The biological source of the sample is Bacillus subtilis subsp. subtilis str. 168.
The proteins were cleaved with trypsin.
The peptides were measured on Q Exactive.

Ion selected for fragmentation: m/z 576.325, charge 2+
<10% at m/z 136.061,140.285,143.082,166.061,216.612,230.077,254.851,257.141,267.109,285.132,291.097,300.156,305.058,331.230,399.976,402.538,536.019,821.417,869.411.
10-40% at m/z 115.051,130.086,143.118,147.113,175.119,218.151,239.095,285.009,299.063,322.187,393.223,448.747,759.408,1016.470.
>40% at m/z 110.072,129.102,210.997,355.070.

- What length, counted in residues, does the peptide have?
  11 residues long.

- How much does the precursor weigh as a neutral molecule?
  The neutral mass is 1150.635 Da, from (m/z − 1.00728) × 2.

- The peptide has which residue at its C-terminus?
  It is lysine (K).

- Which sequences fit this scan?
  AAIHEAVEIAK
Estimated probability: 99%

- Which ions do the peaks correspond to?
  110.072 [imm. H], 129.102 [y1-H2O], 130.086 [y1-NH3], 143.082 [b2], 147.113 [y1], 218.151 [y2], 300.156 [internal EAV], 322.187 [internal AIH], 331.230 [y3], 393.223 [b4], 448.747 [y8^2+], 821.417 [b8]

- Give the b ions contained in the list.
  b2, b4 and b8.

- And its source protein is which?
  Probable ribosomal RNA small subunit methyltransferase B (rsmB, P94464), residues 98 to 108.

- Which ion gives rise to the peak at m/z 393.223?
  The ion observed at m/z 393.223 is b4. It represents the first 4 residues (AAIH), charge 1+.